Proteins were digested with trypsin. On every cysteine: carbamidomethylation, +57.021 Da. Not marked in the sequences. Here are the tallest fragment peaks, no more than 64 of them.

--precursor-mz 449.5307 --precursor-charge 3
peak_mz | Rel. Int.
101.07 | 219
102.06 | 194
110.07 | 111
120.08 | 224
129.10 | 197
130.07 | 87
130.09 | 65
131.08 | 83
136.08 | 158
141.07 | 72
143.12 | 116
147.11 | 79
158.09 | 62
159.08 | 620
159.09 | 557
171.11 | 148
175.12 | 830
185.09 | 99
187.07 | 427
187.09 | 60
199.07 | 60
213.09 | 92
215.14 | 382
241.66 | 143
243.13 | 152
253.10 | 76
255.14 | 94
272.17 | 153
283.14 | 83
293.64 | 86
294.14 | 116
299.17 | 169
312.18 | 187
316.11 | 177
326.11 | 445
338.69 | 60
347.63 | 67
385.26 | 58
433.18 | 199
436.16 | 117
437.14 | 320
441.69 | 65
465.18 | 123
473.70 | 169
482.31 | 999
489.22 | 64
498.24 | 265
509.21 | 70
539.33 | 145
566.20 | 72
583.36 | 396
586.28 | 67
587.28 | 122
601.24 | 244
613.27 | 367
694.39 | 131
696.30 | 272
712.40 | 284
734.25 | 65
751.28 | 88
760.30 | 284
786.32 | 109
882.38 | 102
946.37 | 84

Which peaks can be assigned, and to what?
y1 (175.12), y2 (312.18), y4 (498.24), y5 (613.27), y6 (760.30), y7(2+) (473.70), y8(2+) (509.21), b2 (243.13), b5 (587.28), y1-NH3 (158.09), y6-CH4SO (696.30), y7-CH4SO (882.38), y7-CH4SO(2+) (441.69), y7-NH3(2+) (465.18), a2 (215.14), Imm-E (102.06), Imm-H (110.07), Imm-W (159.09)

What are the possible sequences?
IESAWM[Oxidation]N[Deamidated]GEHR
Conf.: 99%

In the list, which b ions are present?
b2 and b5.

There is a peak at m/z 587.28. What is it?
What appears at m/z 587.28 is b5, namely the first 5 residues (IESAW), charge 1+.

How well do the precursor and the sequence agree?
Expected m/z 449.5313; deviation -1.4 ppm.

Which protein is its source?
Low-density lipoprotein receptor-related protein 2 (Lrp2, A2ARV4), residues 4212 to 4222.